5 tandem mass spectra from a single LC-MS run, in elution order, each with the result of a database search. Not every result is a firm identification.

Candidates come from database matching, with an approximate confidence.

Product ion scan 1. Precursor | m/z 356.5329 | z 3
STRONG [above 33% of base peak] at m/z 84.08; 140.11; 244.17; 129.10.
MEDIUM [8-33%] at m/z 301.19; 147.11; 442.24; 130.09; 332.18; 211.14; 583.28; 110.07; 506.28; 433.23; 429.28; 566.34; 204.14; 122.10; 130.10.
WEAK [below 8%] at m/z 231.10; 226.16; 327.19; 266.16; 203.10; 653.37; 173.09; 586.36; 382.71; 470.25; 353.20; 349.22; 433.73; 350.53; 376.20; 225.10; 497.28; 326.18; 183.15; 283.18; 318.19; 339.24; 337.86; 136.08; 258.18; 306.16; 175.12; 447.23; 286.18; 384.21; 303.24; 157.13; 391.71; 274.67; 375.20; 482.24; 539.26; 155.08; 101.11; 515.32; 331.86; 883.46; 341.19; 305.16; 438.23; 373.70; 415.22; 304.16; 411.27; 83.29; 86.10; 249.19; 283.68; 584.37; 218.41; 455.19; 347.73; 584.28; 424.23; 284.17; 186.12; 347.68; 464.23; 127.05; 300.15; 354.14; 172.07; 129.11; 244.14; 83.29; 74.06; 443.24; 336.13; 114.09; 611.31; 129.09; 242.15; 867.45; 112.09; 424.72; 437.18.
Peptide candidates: {"K[+56.0262]TESHKPGK": "probable, 90%"}
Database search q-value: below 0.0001; Observed mass: 1066.577 Da
Fragment annotation: imm. K-NH3 (84.08), y1-H2O (129.10), y3 (301.19), y1 (147.11), y8^2 (442.24), y1-NH3 (130.09), imm. H (110.07), y8-H2O^2 (433.23), y4 (429.28), y5 (566.34), y2 (204.14), y6^2 (327.19), y6 (653.37), y7-H2O^2 (382.71), internal SHK (353.20), y8-NH3^2 (433.73), p-H2O^3 (350.53), y3-H2O (283.18), y6-H2O^2 (318.19), a2 (258.18), b2 (286.18), b6^2 (384.21), a1 (157.13), y7^2 (391.71), b6-H2O^2 (375.20), internal ESHK (482.24), imm. K (101.11), y8 (883.46), b3 (415.22), y4-H2O (411.27), y5^2 (283.68), internal TESH (455.19), y2-H2O (186.12), internal ESH (354.14), y1^2 (74.06), internal ESH-H2O (336.13)

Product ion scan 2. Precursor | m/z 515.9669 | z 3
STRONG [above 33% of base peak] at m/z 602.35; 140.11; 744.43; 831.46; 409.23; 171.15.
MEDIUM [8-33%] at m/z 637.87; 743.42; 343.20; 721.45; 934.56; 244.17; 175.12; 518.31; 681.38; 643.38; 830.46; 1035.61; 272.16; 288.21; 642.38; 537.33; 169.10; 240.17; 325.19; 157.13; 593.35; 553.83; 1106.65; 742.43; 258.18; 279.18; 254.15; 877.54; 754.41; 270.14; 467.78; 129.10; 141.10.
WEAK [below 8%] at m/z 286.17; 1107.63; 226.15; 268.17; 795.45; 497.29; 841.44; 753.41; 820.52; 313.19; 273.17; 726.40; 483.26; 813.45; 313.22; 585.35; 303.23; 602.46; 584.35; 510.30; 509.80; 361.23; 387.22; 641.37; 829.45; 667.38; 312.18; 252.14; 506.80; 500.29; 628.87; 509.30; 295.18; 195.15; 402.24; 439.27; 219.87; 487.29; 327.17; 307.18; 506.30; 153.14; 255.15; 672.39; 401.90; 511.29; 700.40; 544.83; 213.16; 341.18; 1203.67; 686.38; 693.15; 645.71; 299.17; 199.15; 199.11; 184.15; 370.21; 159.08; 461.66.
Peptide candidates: {"K[+56.0262]SAPATGGVK[+56.0262]KPHR": "favoured, 65%", "K[+56.0262]SAPATGGVKK[+56.0262]PHR": "outside chance, 25%"}
Observed mass: 1544.879 Da
Fragment annotation for the leading candidate: y11^2 (602.35), y3 (409.23), y12^2 (637.87), b3 (343.20), y5 (721.45), y8 (934.56), a2 (244.17), y1 (175.12), y9^2 (518.31), y13^2 (681.38), y9 (1035.61), b2 (272.16), y4 (537.33), internal AP (169.10), b3-H2O (325.19), a1 (157.13), y11-H2O^2 (593.35), y10^2 (553.83), y10 (1106.65), b2-H2O (254.15), y7 (877.54), internal PAT (270.14), y8^2 (467.78), internal KP (226.15), y6 (820.52), internal PATGGV (483.26), internal K[+56.0262]K (313.22), p-NH3^3 (510.30), y9-NH3^2 (509.80), y5^2 (361.23), y2 (312.18), internal PAT-H2O (252.14), y12-H2O^2 (628.87), y9-H2O^2 (509.30), y11^3+i (402.24), y7^2 (439.27), y13-H2O^2 (672.39), y11^3 (401.90), b5 (511.29), y10-H2O^2 (544.83), internal SA (159.08)

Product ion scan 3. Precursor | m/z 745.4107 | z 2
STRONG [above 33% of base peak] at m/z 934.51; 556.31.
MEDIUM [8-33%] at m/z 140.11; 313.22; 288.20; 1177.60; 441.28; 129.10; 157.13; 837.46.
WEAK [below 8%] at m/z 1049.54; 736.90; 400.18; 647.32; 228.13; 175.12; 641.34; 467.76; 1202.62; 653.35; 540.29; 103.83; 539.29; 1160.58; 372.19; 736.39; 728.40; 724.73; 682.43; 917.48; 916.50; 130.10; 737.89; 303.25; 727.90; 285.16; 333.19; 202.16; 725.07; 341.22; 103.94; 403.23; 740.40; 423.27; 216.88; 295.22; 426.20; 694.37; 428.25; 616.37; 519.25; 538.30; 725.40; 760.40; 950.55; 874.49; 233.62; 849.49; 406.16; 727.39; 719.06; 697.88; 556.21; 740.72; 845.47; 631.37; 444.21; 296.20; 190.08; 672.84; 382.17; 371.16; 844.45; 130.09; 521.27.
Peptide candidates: {"KK[+56.0262]QDPPVTHDLR": "probable, 85%"}
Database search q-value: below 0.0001; Observed mass: 1488.807 Da
Fragment annotation: y8 (934.51), b4 (556.31), b2 (313.22), y2 (288.20), y10 (1177.60), b3 (441.28), y7 (837.46), y9 (1049.54), p-NH3^2 (736.90), internal PPVTHD (647.32), y1 (175.12), y5 (641.34), y8^2 (467.76), b10 (1202.62), b5 (653.35), y4 (540.29), b4-NH3 (539.29), y10-NH3 (1160.58), y8-NH3 (917.48), y8-H2O (916.50), y3 (403.23), y6 (740.40), b3-H2O (423.27), b2-H2O (295.22), b4-H2O (538.30), b7 (849.49), b2-NH3 (296.20), y11-NH3^2 (672.84)

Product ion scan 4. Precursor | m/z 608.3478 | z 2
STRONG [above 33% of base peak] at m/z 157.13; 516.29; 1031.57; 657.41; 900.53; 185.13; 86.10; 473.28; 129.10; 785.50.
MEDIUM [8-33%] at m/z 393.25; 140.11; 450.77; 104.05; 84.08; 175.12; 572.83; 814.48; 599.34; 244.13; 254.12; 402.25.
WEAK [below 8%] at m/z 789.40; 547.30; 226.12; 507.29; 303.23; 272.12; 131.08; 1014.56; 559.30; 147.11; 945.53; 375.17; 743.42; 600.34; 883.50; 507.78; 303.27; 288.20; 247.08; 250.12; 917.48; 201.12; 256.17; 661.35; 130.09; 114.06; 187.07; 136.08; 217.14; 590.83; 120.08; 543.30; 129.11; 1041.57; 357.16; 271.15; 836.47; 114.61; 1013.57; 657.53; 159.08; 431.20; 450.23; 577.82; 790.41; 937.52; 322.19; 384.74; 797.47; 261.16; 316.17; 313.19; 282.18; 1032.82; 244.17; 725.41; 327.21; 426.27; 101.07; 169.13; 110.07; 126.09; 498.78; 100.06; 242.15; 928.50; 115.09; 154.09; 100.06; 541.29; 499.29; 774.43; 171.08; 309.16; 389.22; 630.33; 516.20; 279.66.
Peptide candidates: {"AIMDKK[+56.0262]ANIR": "probable, 90%"}
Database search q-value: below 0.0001; Observed mass: 1214.681 Da
Fragment annotation: a2 (157.13), y8^2 (516.29), y8 (1031.57), y5 (657.41), y7 (900.53), b2 (185.13), imm. L/I (86.10), y4 (473.28), y6 (785.50), y6^2 (393.25), y7^2 (450.77), imm. M (104.05), imm. K-NH3 (84.08), y1 (175.12), y9^2 (572.83), p-H2O^2 (599.34), internal DK (244.13), y3 (402.25), y8-H2O^2 (507.29), b5 (559.30), internal MDK (375.17), b6 (743.42), y7-NH3 (883.50), y8-NH3^2 (507.78), y2 (288.20), internal MD (247.08), internal K[+56.0262]A (256.17), imm. R (129.11), b5-H2O^2 (271.15), b4 (431.20), y6-NH3^2 (384.74), b3 (316.17), b6-H2O (725.41), b8 (928.50), b5-H2O (541.29), internal DKK[+56.0262]A (499.29)

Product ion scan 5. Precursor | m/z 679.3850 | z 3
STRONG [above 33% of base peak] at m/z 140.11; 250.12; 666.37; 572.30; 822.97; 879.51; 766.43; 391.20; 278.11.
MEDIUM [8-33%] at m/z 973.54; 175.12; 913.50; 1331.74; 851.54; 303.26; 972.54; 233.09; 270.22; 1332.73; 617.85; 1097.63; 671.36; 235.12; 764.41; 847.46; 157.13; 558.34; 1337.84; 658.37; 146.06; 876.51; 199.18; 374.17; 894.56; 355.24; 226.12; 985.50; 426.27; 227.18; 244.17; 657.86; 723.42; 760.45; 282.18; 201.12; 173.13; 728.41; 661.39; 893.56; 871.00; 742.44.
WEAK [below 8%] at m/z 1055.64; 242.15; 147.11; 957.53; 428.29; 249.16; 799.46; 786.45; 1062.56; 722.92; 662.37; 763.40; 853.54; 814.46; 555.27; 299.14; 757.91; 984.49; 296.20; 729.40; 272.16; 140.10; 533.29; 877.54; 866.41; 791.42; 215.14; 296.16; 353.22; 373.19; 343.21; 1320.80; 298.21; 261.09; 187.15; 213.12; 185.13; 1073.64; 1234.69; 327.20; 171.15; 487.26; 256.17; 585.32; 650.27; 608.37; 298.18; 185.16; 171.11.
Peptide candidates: {"NYLLSLPHK[+56.0262]NKVPWNR at M+1": "probable, 90%"}
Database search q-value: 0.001; Observed mass: 2035.133 Da (M+1 peak)
Fragment annotation: a2 (250.12), y10^2 (666.37), y4 (572.30), y13^2 (822.97), y14^2 (879.51), y12^2 (766.43), b3 (391.20), b2 (278.11), y1 (175.12), y7 (913.50), y10 (1331.74), y9^2 (617.85), y8 (1097.63), y5 (671.36), internal PH (235.12), y10-NH3^2+i (658.37), internal LL-CO (199.18), b3-NH3 (374.17), internal LL (227.18), y10-NH3^2 (657.86), b12-H2O^2 (723.42), internal PHK[+56.0262]NKV (760.45), internal LS (201.12), internal LS-CO (173.13), y14-NH3^2 (871.00), y6 (799.46), y11^2 (722.92), y13-NH3^2 (814.46), y4-NH3 (555.27), y12-NH3^2 (757.91), b3-H2O (373.19), b2-NH3 (261.09), y9 (1234.69), internal SLP (298.18)

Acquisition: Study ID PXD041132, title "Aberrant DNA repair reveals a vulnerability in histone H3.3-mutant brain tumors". The biological source of the sample is Homo sapiens. Peptides were produced with trypsin as the protease. Spectra from Q Exactive HF, fragmentation method HCD.